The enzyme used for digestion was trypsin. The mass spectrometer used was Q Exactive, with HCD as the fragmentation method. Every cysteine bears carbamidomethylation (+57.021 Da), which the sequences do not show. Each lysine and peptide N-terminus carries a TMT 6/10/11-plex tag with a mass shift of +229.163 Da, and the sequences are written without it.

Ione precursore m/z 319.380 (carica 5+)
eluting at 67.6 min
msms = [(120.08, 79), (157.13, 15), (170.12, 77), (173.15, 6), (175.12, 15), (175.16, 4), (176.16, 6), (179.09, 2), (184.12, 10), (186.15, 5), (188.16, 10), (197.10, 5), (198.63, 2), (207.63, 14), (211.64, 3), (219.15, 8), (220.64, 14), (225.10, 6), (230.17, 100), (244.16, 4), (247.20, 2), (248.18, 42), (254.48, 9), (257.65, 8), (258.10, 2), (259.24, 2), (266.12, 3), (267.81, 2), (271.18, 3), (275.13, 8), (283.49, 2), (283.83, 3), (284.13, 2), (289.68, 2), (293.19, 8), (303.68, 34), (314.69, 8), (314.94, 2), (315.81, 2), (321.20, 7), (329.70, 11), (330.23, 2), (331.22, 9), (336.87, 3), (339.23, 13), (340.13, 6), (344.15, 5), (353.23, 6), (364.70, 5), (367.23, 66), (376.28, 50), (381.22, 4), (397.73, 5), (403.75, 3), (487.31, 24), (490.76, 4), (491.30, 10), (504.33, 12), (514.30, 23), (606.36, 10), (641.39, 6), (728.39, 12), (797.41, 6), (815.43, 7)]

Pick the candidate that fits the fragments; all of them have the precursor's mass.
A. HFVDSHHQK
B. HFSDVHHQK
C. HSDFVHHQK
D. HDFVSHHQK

A, HFVDSHHQK. Matched b and y fragment ions: 12 for A, 9 for B, 7 for C and 9 for D.

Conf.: high, 99%
Annotated peaks:
376.28 → y1
504.33 → y2
641.39 → y3
321.20 → y3++
490.76 → y6++
367.23 → b1
184.12 → b1++
514.30 → b2
257.65 → b2++
728.39 → b4
364.70 → b4++
815.43 → b5
487.31 → y2-NH3
244.16 → y2-NH3++
381.22 → y4-NH3++
797.41 → b5-H2O
339.23 → a1
197.10 → internal SH-CO
225.10 → internal SH
266.12 → internal HQ
275.13 → internal HH
340.13 → internal DSH
120.08 → Imm-F
230.17 → cleaved tag